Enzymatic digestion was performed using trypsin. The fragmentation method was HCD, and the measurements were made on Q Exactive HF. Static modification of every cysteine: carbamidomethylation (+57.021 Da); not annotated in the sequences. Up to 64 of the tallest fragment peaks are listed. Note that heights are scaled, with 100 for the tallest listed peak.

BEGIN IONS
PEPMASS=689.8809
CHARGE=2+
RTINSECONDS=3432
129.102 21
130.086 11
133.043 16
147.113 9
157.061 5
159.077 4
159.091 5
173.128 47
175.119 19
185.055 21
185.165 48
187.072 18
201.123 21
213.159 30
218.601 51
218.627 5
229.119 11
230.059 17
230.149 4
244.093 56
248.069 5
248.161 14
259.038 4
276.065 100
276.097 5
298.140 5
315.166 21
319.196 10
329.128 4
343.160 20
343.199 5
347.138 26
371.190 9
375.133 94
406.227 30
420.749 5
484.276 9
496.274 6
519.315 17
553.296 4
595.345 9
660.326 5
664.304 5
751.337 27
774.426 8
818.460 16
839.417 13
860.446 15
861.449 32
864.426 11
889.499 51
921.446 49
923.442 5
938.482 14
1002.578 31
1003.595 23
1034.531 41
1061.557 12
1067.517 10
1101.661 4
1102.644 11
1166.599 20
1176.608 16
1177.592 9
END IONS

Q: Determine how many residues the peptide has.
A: The peptide has 12 residues.

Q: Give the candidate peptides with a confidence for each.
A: {"VIVEVDEVTFTK": "99%"}

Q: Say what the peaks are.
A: 147.113 [y1] | 248.161 [y2] | 496.274 [y4] | 595.345 [y5] | 839.417 [y7] | 938.482 [y8] | 1067.517 [y9] | 1166.599 [y10] | 213.159 [b2] | 129.102 [y1-H2O] | 130.086 [y1-NH3] | 230.149 [y2-H2O] | 921.446 [y8-NH3] | 185.165 [a2]
Probable second peptide in the scan: CDVIAEGIISATK, 2+, precursor 688.86. Ions: 276.065 [b2] | 319.196 [y3] | 375.133 [b3] | 406.227 [y4] | 519.315 [y5] | 818.460 [y8] | 889.499 [y9] | 1002.578 [y10]